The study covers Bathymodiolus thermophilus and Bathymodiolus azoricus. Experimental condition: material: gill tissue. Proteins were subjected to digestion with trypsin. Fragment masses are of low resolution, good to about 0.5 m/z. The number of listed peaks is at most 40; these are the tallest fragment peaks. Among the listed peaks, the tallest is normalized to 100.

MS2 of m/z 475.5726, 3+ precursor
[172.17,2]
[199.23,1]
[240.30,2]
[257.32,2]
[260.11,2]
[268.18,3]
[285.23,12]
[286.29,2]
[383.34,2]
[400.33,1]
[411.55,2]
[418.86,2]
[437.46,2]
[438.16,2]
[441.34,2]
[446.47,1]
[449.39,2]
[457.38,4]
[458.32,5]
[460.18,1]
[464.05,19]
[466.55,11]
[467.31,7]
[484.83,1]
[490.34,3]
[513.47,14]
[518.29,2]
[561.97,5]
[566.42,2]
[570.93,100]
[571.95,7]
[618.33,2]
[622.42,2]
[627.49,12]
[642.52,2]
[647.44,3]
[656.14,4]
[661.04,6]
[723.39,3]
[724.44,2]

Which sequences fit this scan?
NGIDGNNIHPAFR
Posterior probability: 99%

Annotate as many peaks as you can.
b3-NH3 = 268.18 | b3 = 285.23 | b4-NH3 = 383.34 | b5 = 457.38 | y4 = 490.34 | y9 2+ = 513.47 | y10-H2O 2+ = 561.97 | y10 2+ = 570.93 | y5 or y11 2+ = 627.49 | y12 2+ = 656.14